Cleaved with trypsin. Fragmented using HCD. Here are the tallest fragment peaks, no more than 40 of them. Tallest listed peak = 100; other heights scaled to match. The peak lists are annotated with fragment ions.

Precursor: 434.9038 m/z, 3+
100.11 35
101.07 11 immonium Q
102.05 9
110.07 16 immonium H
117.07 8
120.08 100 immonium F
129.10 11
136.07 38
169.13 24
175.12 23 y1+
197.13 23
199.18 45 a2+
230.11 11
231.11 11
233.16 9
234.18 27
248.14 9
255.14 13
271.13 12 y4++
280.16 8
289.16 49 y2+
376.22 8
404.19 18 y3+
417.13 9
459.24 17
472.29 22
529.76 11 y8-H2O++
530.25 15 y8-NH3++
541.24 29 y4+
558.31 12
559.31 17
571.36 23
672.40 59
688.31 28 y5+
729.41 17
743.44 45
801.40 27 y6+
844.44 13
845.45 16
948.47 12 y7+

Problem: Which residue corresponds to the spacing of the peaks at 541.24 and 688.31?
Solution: They sit 147.07 apart, and that matches phenylalanine (F) (residue mass 147.07).

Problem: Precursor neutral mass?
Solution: M = (m/z − 1.00728) × 3 = 1301.690 Da.

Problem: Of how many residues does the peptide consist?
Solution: 10 amino acid residues.

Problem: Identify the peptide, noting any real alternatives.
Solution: LIQFLFHDNR
ID confidence: 99%